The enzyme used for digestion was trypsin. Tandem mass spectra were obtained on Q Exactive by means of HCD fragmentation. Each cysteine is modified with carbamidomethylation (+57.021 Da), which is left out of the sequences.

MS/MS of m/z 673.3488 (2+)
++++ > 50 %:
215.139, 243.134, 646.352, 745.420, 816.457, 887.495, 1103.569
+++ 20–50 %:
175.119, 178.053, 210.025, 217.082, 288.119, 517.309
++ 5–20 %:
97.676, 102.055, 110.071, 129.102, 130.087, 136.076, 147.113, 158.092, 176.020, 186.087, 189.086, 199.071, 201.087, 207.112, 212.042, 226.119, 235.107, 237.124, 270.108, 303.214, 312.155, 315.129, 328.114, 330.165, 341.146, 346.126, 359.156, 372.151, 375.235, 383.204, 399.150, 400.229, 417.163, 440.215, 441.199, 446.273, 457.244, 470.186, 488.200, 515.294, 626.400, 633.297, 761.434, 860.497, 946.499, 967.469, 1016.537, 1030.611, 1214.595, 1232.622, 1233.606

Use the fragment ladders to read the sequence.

Precursor at m/z 673.3488 and 2+, hence neutral mass 1344.683 Da.

In the y series, reading runs from the C-terminus and begins at water plus a proton (19.018):
y1 175.119: +156.101 = R
y3 375.235: +200.116 = a gap that could be L/I + S, or T + V
y4 446.273: +71.038 = A
y5 517.309: +71.036 = A
y6 646.352: +129.043 = E
y7 745.420: +99.068 = V
y8 816.457: +71.037 = A
y9 887.495: +71.038 = A
y10 1016.537: +129.042 = E
y11 1103.569: +87.032 = S
y12 1232.622: +129.053 = E
From the last y ion to the intact peptide (MH+): 113.07 = L/I

From a start of one proton (1.007), the b ions read from the N-terminal end:
b2 243.134: +242.127 = a gap that could be E + L/I, or K + N
b3 330.165: +87.031 = S

So far the sequence reads LESEAAVEAA<200.116>R, with masses in place of the unread parts. L stands for leucine or isoleucine, which have the same mass.

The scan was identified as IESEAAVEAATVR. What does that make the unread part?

The gap of 200.116 is TV, calculated 200.116.
Total: 1344.689 Da calculated, 1344.683 Da from the precursor.

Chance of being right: 0.99
Fragment assignments: 175.119 = y1, 375.235 = y3, 446.273 = y4, 517.309 = y5, 646.352 = y6, 745.420 = y7, 816.457 = y8, 887.495 = y9, 1016.537 = y10, 1103.569 = y11, 1232.622 = y12, 243.134 = b2, 330.165 = b3, 158.092 = y1-NH3, 1214.595 = y12-H2O, 312.155 = b3-H2O, 441.199 = b4-H2O, 215.139 = a2, 189.086 = internal ES-CO, 199.071 = internal ES-H2O, 201.087 = internal EA, 217.082 = internal ES, 270.108 = internal SEA-H2O, 288.119 = internal SEA, 328.114 = internal ESE-H2O, 346.126 = internal ESE, 359.156 = internal SEAA, 417.163 = internal ESEA, 102.055 = imm. E